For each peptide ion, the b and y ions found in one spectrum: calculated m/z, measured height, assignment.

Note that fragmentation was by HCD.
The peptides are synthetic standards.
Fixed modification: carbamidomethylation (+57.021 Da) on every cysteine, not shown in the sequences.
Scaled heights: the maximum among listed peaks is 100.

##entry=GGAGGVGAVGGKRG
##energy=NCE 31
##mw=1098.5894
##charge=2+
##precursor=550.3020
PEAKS
186.087 = 5.0 b3
243.109 = 6.0 b4
300.130 = 15.0 b5
351.206 = 9.0 y8^2
399.199 = 13.0 b6
400.741 = 8.0 y9^2
429.251 = 7.0 y10^2
457.762 = 30.0 y11^2
474.278 = 30.0 y5
493.281 = 19.0 y12^2
521.791 = 6.0 y13^2
573.347 = 22.0 y6
644.384 = 8.0 y7
701.405 = 100.0 y8
800.474 = 13.0 y9
857.495 = 6.0 y10
914.517 = 7.0 y11
$$$$

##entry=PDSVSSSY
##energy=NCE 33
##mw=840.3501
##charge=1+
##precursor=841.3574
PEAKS
182.081 = 7.0 y1
213.087 = 41.0 b2
269.113 = 17.0 y2
300.119 = 100.0 b3
356.145 = 3.0 y3
399.187 = 24.0 b4
443.177 = 4.0 y4
486.219 = 13.0 b5
542.246 = 2.0 y5
573.251 = 5.0 b6
660.284 = 3.0 b7
$$$$

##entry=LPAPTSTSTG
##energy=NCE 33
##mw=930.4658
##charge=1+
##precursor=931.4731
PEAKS
211.144 = 15.0 b2
264.119 = 3.0 y3
282.181 = 11.0 b3
379.234 = 5.0 b4
452.199 = 6.0 y5
480.282 = 13.0 b5
567.314 = 6.0 b6
650.299 = 100.0 y7
668.361 = 7.0 b7
721.336 = 11.0 y8
755.393 = 5.0 b8
818.389 = 22.0 y9
$$$$

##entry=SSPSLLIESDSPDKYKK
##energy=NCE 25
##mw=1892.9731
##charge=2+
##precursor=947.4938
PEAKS
472.240 = 14.3 b5
566.366 = 14.3 y4
585.324 = 28.6 b6
698.408 = 14.3 b7
860.462 = 100.0 y15^2
865.478 = 42.8 y7
874.441 = 14.3 b16^2
1067.537 = 28.6 y9
1196.579 = 42.8 y10
1309.663 = 42.8 y11
1422.747 = 28.6 y12
$$$$

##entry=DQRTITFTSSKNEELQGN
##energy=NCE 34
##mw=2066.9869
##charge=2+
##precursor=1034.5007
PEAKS
133.061 = 40.0 y1
190.082 = 5.7 y2
244.093 = 54.3 b2
318.141 = 40.0 y3
400.194 = 34.3 b3
431.225 = 20.0 y4
501.242 = 17.1 b4
560.267 = 8.6 y5
614.326 = 77.1 b5
633.328 = 8.6 b11^2
689.310 = 8.6 y6
690.349 = 28.6 b12^2
715.373 = 62.8 b6
754.871 = 45.7 b13^2
819.392 = 57.1 b14^2
862.442 = 100.0 b7
875.934 = 31.4 b15^2
931.448 = 28.6 y8
939.963 = 31.4 b16^2
963.489 = 71.4 b8
968.474 = 62.8 b17^2
976.987 = 51.4 y17^2
1018.480 = 11.4 y9
1050.521 = 45.7 b9
1105.512 = 8.6 y10
1137.553 = 54.3 b10
1206.560 = 8.6 y11
1265.648 = 40.0 b11
1379.691 = 17.1 b12
1508.734 = 11.4 b13
1637.777 = 8.6 b14
$$$$

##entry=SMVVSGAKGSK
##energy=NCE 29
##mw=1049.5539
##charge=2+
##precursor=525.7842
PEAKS
147.113 = 8.0 y1
219.080 = 97.0 b2
291.166 = 7.0 y3
317.680 = 1.0 y7^2
318.148 = 56.0 b3
367.214 = 8.0 y8^2
416.748 = 32.0 y9^2
419.261 = 4.0 y4
482.268 = 8.0 y10^2
504.249 = 1.0 b5
547.320 = 23.0 y6
634.352 = 100.0 y7
733.420 = 100.0 y8
832.489 = 58.0 y9
904.456 = 3.0 b10
$$$$

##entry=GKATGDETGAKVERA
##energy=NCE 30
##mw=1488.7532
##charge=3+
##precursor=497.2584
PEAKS
186.124 = 32.0 b2
246.156 = 3.0 y2
257.161 = 8.0 b3
301.685 = 3.0 y5^2
337.203 = 2.0 y6^2
365.714 = 2.0 y7^2
375.199 = 5.0 y3
416.238 = 13.0 y8^2
474.267 = 15.0 y4
480.759 = 11.0 y9^2
538.273 = 6.0 y10^2
566.783 = 34.0 y11^2
602.362 = 10.0 y5
617.307 = 62.0 y12^2
622.810 = 3.0 b13^2
652.826 = 100.0 y13^2
673.399 = 5.0 y6
730.421 = 16.0 y7
831.468 = 10.0 y8
960.511 = 3.0 y9
$$$$

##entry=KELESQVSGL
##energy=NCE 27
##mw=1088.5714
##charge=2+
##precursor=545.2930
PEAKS
132.102 = 59.0 y1
189.123 = 100.0 y2
258.145 = 13.0 b2
276.155 = 70.0 y3
358.185 = 8.0 b6^2
371.229 = 11.0 b3
375.224 = 12.0 y4
407.719 = 6.0 b7^2
451.235 = 17.0 b8^2
479.746 = 4.0 b9^2
500.271 = 22.0 b4
503.282 = 3.0 y5
587.304 = 10.0 b5
590.314 = 6.0 y6
715.362 = 66.0 b6
719.357 = 2.0 y7
814.430 = 100.0 b7
832.441 = 1.0 y8
901.463 = 64.0 b8
958.484 = 41.0 b9
$$$$

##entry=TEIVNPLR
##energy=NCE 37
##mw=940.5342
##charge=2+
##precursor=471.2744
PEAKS
175.119 = 67.0 y1
231.098 = 100.0 b2
288.203 = 5.0 y2
344.182 = 9.0 b3
385.256 = 40.0 y3
499.299 = 54.0 y4
598.367 = 89.0 y5
711.451 = 83.0 y6
840.494 = 7.0 y7
$$$$

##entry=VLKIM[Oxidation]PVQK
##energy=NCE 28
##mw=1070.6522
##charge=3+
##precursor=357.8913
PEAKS
147.113 = 100.0 y1
213.160 = 17.0 b2
275.171 = 50.0 y2
374.240 = 8.0 y3
430.257 = 76.0 y7^2
471.293 = 79.0 y4
486.799 = 57.0 y8^2
618.328 = 35.0 y5
698.427 = 11.0 b6
731.412 = 95.0 y6
859.507 = 10.0 y7
$$$$